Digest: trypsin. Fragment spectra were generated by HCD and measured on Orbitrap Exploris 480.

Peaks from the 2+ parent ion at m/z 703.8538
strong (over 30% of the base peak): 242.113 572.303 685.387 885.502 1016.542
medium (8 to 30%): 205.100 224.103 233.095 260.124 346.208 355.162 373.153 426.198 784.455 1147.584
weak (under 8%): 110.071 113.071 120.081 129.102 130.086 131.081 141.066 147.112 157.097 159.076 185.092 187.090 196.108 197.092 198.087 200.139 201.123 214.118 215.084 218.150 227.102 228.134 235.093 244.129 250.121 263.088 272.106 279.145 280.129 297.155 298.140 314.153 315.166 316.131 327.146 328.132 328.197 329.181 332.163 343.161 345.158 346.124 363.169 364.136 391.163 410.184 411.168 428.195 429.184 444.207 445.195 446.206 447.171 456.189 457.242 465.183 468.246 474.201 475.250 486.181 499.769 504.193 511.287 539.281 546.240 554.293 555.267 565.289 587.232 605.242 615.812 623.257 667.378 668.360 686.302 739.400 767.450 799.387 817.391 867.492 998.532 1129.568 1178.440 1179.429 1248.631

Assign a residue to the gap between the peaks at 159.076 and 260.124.
The step is 101.048; threonine (T) has residue mass 101.048 and matches it.

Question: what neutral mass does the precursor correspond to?
Evaluating 2 × (m/z − 1.00728) gives 1405.693 Da.

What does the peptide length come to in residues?
Length: 13 residues.

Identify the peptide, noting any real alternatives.
GTTMMTVLPEQAK
ID confidence: very high

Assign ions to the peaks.
m/z 129.10: y1-H2O
m/z 130.09: y1-NH3
m/z 131.08: a2
m/z 141.07: b2-H2O
m/z 147.11: y1
m/z 159.08: b2
m/z 200.14: y2-H2O
m/z 201.12: y2-NH3
m/z 205.10: int. TM-CO
m/z 215.08: int. TM-H2O
m/z 218.15: y2
m/z 227.10: int. PE
m/z 233.10: int. TM
m/z 235.09: int. MM-CO
m/z 242.11: b3-H2O
m/z 260.12: b3
m/z 263.09: int. MM
m/z 314.15: int. MTV-H2O
m/z 328.20: y3-H2O
m/z 329.18: y3-NH3
m/z 332.16: int. MTV
m/z 346.12: int. TMM-H2O
m/z 346.21: y3
m/z 355.16: int. PEQ
m/z 363.17: a4
m/z 364.14: int. TMM
m/z 373.15: b4-H2O
m/z 391.16: b4
m/z 426.20: int. PEQA
m/z 457.24: y4-H2O
m/z 465.18: int. TTMM
m/z 468.25: int. LPEQ
m/z 475.25: y4
m/z 499.77: y9-H2O++
m/z 504.19: b5-H2O
m/z 554.29: y5-H2O
m/z 565.29: y10-H2O++
m/z 572.30: y5
m/z 605.24: b6-H2O
m/z 615.81: y11-H2O++
m/z 623.26: b6
m/z 667.38: y6-H2O
m/z 668.36: y6-NH3
m/z 685.39: y6
m/z 784.46: y7
m/z 817.39: b8-H2O
m/z 867.49: y8-H2O
m/z 885.50: y8
m/z 998.53: y9-H2O
m/z 1016.54: y9
m/z 1129.57: y10-H2O
m/z 1147.58: y10
m/z 1248.63: y11

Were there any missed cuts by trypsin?
None were missed.

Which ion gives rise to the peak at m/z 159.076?
You are looking at b2 at m/z 159.076, which corresponds to the first 2 residues (GT), charge 1+.

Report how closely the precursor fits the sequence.
The calculated m/z equals 703.8545; accordingly, the error equals -1.0 ppm.